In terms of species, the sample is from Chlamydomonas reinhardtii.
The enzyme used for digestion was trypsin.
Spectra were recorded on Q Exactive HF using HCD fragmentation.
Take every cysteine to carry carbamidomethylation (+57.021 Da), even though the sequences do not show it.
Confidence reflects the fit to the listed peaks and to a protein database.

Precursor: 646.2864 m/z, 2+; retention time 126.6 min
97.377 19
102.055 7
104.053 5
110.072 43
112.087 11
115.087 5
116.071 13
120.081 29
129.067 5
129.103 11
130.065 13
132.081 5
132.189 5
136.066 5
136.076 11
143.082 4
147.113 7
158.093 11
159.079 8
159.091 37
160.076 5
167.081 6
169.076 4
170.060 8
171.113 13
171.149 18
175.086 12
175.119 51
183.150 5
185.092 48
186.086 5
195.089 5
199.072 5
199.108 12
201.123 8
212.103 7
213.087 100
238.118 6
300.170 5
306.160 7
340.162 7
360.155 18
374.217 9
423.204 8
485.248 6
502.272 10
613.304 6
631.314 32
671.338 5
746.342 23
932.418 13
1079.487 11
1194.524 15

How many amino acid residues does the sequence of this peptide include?
The peptide is 11 residues long.

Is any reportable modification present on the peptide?
None to report.

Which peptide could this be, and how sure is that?
PDFWDEQGAAR
Posterior probability: 0.99

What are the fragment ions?
Imm-E = 102.055; Imm-R-NH3 = 112.087; int AA-CO = 115.087; Imm-F = 120.081; int GA = 129.067; int AA = 143.082; y1-NH3 = 158.093; Imm-W = 159.091; y1 = 175.119; a2 = 185.092; int QG = 186.086; b2 = 213.087; y3-NH3 = 300.170; b3 = 360.155; y4 = 374.217; y5-NH3 = 485.248; y5 = 502.272; y6-H2O = 613.304; y6 = 631.314; y7 = 746.342; y8 = 932.418; y9 = 1079.487; y10 = 1194.524

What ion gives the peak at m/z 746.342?
Identity of m/z 746.342: y7 - the last 7 residues (DEQGAAR), charge 1+.

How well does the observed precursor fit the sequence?
By calculation the m/z is 646.2887, which means an error of -3.6 ppm.

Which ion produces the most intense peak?
Ion b2 is the peak at m/z 213.087: the first 2 residues (PD), charge 1+.

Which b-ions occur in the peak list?
b2 and b3.